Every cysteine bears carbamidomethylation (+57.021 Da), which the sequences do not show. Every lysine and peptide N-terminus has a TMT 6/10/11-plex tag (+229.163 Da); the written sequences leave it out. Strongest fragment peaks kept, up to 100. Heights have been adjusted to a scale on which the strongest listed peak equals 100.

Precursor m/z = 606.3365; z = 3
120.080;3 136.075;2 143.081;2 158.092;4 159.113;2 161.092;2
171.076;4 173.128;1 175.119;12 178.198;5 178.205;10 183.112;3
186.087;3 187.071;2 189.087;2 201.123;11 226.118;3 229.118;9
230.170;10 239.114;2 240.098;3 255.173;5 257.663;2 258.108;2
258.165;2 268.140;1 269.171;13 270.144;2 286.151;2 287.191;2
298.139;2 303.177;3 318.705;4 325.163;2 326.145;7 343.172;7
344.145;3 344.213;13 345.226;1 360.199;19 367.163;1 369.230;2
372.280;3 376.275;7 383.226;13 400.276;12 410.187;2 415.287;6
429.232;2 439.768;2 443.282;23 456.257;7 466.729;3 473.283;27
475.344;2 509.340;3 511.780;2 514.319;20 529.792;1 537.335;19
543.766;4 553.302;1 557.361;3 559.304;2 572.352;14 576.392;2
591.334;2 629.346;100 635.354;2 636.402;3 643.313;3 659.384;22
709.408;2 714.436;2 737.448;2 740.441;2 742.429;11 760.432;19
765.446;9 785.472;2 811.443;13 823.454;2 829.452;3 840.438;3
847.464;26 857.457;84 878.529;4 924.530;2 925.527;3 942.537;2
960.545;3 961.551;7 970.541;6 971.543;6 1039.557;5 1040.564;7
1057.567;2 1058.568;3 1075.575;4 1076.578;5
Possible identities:
#1 NVADIDLSTSVLGQR	0.99
Modified residues: only the fixed ones
Elemental formula: C74[13C]4H134N21[15N]O27
Calculated mass: 1815.9893 Da
Error: -0.9 ppm
Explained intensity: 69%
From protein: 2-Hydroxyacid oxidase 1 (Hao1, Q9WU19)
Neutral mass: 1815.988 Da
Order taken from the database: none
Fragment assignments:
  629.346 b_4+
  857.457 b_6+
  473.283 y_4+
  847.464 y_8+
  443.282 b_2+
  659.384 y_6+
  514.319 b_3+
  360.199 y_3+
  760.432 y_7+
  572.352 y_5+
  344.213 b_1+
  175.119 y_1+
  201.123 internal LS
  742.429 b_5+
  230.170 whole tag
  229.118 internal DI
  456.257 y_4-NH3+
  343.172 y_3-NH3+
  971.543 b_7+ isotope
  415.287 a_2+
  970.541 b_7+
  1039.557 b_8-H2O+
  1076.578 y_10+ isotope
  171.076 internal ST-H2O
  158.092 y_1-NH3+
  1075.575 y_10+
  960.545 y_9+
  186.087 internal GQ
  840.438 b_6-NH3+
  303.177 y_2+
  344.145 internal DID
  183.112 internal LS-H2O
  829.452 y_8-H2O+
  714.436 a_5+
  187.071 internal AD
  429.232 internal IDLS
  286.151 y_2-NH3+
  161.092 internal ST-CO
  1057.567 b_8+
  942.537 y_9-H2O+
  189.087 internal ST
  173.128 internal LS-CO

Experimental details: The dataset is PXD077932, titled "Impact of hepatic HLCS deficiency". The sample originates from Mus musculus. The sample: run type: fraction series; material: liver; genotype: Hlcs floxed; time: 24 h fasted; tmt mix: eGFP-injected control and iCre-injected Hlcs liver knockout; fraction: 4. Peptides were produced with trypsin as the protease. MS2 spectra: HCD, acquired on Orbitrap Fusion Lumos.